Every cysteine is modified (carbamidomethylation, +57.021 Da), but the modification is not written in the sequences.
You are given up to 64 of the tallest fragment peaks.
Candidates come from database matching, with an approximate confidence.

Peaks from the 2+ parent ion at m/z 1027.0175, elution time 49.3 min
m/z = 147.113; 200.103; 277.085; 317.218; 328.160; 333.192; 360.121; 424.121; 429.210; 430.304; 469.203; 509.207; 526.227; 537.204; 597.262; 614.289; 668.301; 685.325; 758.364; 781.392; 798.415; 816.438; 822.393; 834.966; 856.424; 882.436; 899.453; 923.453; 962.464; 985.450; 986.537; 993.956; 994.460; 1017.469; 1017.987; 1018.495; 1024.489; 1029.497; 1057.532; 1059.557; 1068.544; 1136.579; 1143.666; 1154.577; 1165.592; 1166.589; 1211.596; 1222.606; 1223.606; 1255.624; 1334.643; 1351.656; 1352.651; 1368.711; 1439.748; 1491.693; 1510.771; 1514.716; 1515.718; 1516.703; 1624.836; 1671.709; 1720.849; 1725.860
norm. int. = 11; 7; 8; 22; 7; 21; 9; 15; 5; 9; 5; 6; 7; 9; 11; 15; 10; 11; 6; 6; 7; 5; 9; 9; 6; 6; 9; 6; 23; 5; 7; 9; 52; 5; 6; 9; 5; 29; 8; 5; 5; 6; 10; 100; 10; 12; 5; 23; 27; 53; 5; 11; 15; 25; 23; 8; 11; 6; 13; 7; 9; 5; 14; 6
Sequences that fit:
- AQQTNAAITPPGMARPDWK | 0.99
Chemical formula: C89H141N27O27S
Precursor mass error: -0.3 ppm
Intensity explained: 50%
Backbone bonds with an ion: 12 of 18
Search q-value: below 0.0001
Observed mass: 2052.020 Da
Order not shown by the fragments: A1-Q2, P11-A14, R15-D17
Peak assignments: 1154.577 = y10+, 1255.624 = y11+, 1368.711 = y12+, 1439.748 = y13+, 333.192 = y2+, 1352.651 = b14+, 614.289 = b6+, 1720.849 = b17+, 685.325 = b7+, 1510.771 = y14+, 147.113 = y1+, 597.262 = b6-NH3+, 668.301 = b7-NH3+, 899.453 = b9+, 1018.495 = prec-NH3++, 1624.836 = y15+, 1057.532 = y9+, 200.103 = b2+, 328.160 = b3+, 526.227 = b5-NH3+, 798.415 = b8+, 882.436 = b9-NH3+, 1725.860 = y16+, 781.392 = b8-NH3+, 1136.579 = y10-H2O+, 1334.643 = b14-H2O+, 429.210 = b4+

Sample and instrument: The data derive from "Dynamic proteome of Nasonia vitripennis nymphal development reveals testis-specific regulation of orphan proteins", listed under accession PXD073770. Sample source (organism): Nasonia vitripennis. enzyme=trypsin. For these measurements the instrument was Q Exactive HF.